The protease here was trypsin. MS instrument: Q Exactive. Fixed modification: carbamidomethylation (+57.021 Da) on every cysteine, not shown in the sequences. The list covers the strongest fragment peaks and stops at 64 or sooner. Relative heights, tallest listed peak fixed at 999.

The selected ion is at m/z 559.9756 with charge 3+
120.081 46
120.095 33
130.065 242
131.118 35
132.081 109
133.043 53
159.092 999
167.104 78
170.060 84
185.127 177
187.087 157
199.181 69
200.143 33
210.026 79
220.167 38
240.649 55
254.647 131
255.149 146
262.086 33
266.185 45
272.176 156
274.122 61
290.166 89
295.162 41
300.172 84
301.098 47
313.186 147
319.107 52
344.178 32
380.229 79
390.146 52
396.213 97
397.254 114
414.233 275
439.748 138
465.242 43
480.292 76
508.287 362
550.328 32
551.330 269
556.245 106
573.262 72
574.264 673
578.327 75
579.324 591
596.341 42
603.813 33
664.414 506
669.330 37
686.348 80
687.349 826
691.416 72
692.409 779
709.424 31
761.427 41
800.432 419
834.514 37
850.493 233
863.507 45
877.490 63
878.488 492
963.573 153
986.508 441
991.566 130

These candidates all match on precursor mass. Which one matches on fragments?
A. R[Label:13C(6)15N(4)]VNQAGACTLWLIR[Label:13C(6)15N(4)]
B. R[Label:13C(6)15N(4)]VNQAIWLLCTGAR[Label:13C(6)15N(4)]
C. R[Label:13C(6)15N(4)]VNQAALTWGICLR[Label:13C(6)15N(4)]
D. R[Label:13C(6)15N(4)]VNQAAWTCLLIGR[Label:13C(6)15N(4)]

The peptide is R[Label:13C(6)15N(4)]VNQAIWLLCTGAR[Label:13C(6)15N(4)] (B).

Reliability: 0.99
Fragment annotation:
133.043  imm(C(cam))
159.092  imm(W)
185.127  y1
254.647  b4^2+
262.086  internal CT
266.185  b2
272.176  internal IW-28
274.122  internal LC
290.166  b5^2+
300.172  internal IW
301.098  internal CTG-18
313.186  y3
319.107  internal CTG
344.178  y6^2+
380.229  b3
390.146  internal CTGA
414.233  y4
439.748  b7^2+
480.292  a4
508.287  b4
551.330  a5
574.264  y5
579.324  b5
664.414  a6
687.349  y6
692.409  b6
800.432  y7
850.493  a7
878.488  b7
963.573  a8
986.508  y8
991.566  b8